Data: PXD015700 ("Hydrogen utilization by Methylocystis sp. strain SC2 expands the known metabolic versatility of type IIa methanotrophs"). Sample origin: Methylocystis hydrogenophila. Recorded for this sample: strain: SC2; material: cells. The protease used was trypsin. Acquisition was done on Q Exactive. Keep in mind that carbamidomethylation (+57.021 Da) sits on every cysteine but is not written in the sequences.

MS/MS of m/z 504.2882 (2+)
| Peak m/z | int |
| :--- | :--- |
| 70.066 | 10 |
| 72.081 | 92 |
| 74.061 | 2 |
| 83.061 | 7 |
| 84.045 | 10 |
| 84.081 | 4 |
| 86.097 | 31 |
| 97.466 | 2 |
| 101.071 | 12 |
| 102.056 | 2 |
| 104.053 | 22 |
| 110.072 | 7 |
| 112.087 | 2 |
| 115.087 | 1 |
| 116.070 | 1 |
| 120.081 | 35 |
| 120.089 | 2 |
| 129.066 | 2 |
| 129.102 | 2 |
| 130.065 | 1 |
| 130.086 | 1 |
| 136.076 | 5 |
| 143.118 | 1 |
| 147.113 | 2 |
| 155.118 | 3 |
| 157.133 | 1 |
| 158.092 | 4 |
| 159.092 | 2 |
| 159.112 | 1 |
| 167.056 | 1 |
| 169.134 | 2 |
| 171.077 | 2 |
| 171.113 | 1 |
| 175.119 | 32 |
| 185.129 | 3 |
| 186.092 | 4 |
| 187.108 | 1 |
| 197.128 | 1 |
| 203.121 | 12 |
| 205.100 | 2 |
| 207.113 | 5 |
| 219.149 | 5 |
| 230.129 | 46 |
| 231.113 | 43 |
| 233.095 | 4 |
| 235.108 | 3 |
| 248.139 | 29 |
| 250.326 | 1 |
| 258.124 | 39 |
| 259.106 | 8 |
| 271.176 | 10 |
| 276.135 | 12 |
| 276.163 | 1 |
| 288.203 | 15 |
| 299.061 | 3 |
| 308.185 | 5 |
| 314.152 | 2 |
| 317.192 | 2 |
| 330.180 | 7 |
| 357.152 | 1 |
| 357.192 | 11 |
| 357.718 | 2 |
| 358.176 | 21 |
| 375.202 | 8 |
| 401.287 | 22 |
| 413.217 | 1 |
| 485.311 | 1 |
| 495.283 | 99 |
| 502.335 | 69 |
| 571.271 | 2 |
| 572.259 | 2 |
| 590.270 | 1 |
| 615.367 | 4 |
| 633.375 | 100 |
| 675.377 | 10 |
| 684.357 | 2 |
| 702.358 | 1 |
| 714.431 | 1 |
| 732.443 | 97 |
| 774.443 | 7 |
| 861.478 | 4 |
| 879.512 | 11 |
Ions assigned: y5 (633.375), precursor-H2O(2+) (495.283), y6 (732.443), imm V (72.081), y4 (502.335), b2-H2O (258.124), imm F (120.081), y1 (175.119), imm L/I (86.097), a2 (248.139), imm M (104.053), y3 (401.287), b3-NH3 (358.176), y2 (288.203), a1 (101.071), b2 (276.135), b3-H2O (357.192), y7 (879.512), y2-NH3 (271.176), imm Q-NH3 (84.045), b2-NH3 (259.106), b3 (375.202), y5-H2O(2+) (308.185), y5-H2O (615.367), y1-NH3 (158.092), internal MT (233.095), internal MT-CO (205.100), y5(2+) (317.192), y6-H2O(2+) (357.718), imm T (74.061), imm R-NH3 (112.087), b6-H2O (702.358), y6-H2O (714.431), y4-NH3 (485.311), b5-NH3 (590.270)
Proposed peptide: QFVMTILR
Reliability: confident, 99%
Also possible: none in contention
Modified residues: none
Molecular formula: C46H78N12O11S
Explained intensity: 78%
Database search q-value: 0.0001
Observed mass: 1006.562 Da
Order not shown by the fragments: none